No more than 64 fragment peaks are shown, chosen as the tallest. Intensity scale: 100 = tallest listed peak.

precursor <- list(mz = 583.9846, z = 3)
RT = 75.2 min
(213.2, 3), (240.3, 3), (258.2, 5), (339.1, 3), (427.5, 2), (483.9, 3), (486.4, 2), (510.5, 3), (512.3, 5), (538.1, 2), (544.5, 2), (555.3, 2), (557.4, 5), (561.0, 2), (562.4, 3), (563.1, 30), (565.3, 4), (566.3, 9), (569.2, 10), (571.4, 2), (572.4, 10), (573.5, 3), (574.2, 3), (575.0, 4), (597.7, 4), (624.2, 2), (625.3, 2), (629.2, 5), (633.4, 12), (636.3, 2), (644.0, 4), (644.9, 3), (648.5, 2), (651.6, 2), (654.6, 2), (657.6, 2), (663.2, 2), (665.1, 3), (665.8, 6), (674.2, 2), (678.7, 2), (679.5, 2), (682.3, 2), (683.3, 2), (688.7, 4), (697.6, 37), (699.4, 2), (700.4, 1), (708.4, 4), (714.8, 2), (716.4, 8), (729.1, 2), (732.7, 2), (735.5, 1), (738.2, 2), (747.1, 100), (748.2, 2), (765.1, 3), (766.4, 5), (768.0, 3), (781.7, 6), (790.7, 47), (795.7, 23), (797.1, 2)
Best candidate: [Carbamidomethyl]-LSVEALNSLTGEFKGK (85%)
Modified residues: carbamidomethylation on the N-terminus | Elemental formula: C77H128N20O26 | Calculated mass: 1748.9309 Da | Precursor mass error: +0.6 ppm | Bond coverage: 4 of 15 | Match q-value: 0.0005 | From protein: Creatine kinase M-type (Ckm, P07310) | Residues: 157-172 | Species: Mus musculus | Neutral mass: 1748.932 Da | Stretches of unproven order: E4-A5, L6-K16
Interpreted peaks: [(697.6, "y13^2+"), (747.1, "y14^2+ +V"), (790.7, "y15^2+ +S"), (258.2, "b2 +[Carbamidomethyl]-LS"), (557.4, "b5 +VEA"), (563.1, "b11-H2O^2+")]

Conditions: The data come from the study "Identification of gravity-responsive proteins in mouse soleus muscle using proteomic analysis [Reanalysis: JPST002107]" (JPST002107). Taxon: Mus musculus. Digestion was done with trypsin. These are CID spectra acquired on LTQ Orbitrap Elite. Fragment m/z values are accurate only to about 0.5.